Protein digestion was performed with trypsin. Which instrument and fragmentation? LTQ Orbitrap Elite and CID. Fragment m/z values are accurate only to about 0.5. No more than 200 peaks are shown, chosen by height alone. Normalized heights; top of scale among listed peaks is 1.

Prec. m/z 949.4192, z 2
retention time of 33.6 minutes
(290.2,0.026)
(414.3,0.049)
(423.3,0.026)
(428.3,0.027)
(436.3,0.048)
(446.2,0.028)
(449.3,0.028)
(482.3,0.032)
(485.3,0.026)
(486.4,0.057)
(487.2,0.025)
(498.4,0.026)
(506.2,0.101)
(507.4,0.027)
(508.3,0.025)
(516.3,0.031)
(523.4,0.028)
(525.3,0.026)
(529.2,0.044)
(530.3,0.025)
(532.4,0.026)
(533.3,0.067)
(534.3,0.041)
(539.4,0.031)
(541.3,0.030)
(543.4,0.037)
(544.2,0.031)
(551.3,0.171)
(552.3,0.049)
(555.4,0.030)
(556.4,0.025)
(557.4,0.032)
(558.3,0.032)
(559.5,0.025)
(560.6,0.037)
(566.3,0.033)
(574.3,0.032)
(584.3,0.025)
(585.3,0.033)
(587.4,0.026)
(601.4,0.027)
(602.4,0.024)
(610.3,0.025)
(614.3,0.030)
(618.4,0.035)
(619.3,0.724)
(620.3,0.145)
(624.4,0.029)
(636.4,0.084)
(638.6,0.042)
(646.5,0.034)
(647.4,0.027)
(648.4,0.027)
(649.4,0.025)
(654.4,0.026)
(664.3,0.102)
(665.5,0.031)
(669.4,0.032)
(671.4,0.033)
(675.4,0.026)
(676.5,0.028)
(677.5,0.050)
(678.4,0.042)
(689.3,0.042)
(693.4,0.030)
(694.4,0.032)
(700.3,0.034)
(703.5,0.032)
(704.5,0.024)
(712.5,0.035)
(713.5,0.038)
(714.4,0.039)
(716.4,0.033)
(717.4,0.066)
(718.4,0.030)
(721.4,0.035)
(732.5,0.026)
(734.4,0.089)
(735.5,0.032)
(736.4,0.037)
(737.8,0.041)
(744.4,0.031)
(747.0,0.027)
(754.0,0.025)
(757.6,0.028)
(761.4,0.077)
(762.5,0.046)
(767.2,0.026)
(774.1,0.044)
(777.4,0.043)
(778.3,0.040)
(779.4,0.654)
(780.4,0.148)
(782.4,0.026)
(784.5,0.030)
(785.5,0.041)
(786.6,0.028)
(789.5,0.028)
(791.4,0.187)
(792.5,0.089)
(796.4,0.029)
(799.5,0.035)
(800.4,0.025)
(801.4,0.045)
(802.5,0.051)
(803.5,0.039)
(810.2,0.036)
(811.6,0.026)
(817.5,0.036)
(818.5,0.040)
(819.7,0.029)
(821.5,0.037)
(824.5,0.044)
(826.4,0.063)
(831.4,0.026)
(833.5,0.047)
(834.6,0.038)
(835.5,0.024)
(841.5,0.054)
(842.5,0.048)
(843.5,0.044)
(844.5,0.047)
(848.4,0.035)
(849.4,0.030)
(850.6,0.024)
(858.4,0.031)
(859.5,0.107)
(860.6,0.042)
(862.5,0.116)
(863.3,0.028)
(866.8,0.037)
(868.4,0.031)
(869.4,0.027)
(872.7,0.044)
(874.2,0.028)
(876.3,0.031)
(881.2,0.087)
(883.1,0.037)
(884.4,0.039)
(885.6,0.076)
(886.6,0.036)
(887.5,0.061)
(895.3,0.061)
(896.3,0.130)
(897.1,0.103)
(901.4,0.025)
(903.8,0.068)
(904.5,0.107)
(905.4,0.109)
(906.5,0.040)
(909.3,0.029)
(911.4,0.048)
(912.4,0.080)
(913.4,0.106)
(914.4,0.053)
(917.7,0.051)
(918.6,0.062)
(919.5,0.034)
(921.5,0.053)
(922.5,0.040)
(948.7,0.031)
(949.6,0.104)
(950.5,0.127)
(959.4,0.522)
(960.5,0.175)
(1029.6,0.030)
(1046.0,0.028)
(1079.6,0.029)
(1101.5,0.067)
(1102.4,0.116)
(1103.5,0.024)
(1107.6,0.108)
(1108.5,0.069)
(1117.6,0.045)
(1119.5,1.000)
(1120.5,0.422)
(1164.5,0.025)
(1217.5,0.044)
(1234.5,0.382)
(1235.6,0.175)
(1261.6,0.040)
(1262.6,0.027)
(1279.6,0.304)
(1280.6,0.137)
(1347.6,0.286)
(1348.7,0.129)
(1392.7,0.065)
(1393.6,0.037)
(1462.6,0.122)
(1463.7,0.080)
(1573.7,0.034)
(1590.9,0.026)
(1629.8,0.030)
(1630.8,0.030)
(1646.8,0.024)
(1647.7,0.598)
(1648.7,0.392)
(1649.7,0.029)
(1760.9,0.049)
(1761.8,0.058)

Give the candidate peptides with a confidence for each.
HIGQDIDC[Carbamidomethyl]PAGDLGC[Carbamidomethyl]GGR
Confidence in the match: confident

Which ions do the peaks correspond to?
y4 449.3, y5 506.2, y6 619.3, y7 734.4, y8 791.4, y9 862.5, y10 959.4, y11 1119.5, y12 1234.5, y13 1347.6, y14 1462.6, y16 1647.7, y17++ 881.2, b4 436.3, b5 551.3, b6 664.3, b7 779.4, b10 1107.6, b11 1164.5, b12 1279.6, b13 1392.7, y11-H2O 1101.5, y11-NH3 1102.4, y12-NH3 1217.5, b3-H2O 290.2, b5-H2O 533.3, b6-H2O 646.5, b7-H2O 761.4, b8-H2O 921.5, b12-H2O 1261.6, a6 636.4, a8 911.4, y5 13C 507.4, b5 13C 552.3, y6 13C 620.3, b6 13C 665.5, y7 13C 735.5, b7 13C 780.4, y8 13C 792.5, y9 13C 863.3, y10 13C 960.5, y11-NH3 13C 1103.5, b10 13C 1108.5, y11 13C 1120.5, y12 13C 1235.6, b12 13C 1280.6, y13 13C 1348.7, b13 13C 1393.6, y14 13C 1463.7, y16 13C 1648.7